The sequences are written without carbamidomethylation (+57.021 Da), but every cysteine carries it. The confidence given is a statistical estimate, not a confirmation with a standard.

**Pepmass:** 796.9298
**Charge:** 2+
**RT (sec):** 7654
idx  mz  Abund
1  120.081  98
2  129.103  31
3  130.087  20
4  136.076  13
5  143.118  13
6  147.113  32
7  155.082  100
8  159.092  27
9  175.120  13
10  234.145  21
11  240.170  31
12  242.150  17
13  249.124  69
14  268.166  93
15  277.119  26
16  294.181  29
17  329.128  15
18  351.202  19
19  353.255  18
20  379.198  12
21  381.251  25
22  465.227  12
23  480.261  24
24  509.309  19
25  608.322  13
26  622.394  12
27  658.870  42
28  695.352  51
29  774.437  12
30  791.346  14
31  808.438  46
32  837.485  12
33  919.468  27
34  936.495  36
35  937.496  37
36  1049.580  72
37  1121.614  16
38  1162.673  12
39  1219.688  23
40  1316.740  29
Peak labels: 147.113 y1 | 294.181 y2 | 480.261 y3 | 608.322 y4 | 695.352 y5 | 808.438 y6 | 936.495 y7 | 1049.580 y8 | 1162.673 y9 | 1219.688 y10 | 1316.740 y11 | 658.870 y11(2+) | 277.119 b2 | 129.103 y1-H2O | 130.087 y1-NH3 | 919.468 y7-NH3 | 249.124 a2 | 155.082 int(PG) | 242.150 int(LQ) | 268.166 int(PGI) | 381.251 int(PGIL) | 509.309 int(PGILQ) | 622.394 int(PGILQL) | 120.081 F immonium | 159.092 W immonium | 937.496 y7 13C
Best candidate: FEPGILQLSQWFK
Confidence in the match: 0.99
Could also be: none close
Elemental formula: C78H113N17O19; Error: +3.3 ppm; Cleavages seen: 11 of 12; Protein: Prostaglandin reductase 2 (Ptgr2, Q8VDQ1); Protein's organism: Mus musculus; Order taken from the database: F1-E2

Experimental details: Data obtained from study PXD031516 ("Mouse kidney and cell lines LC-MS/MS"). Source organism: Mus musculus. The sample: genotype: wild type. Protease: trypsin. Fragmentation by HCD.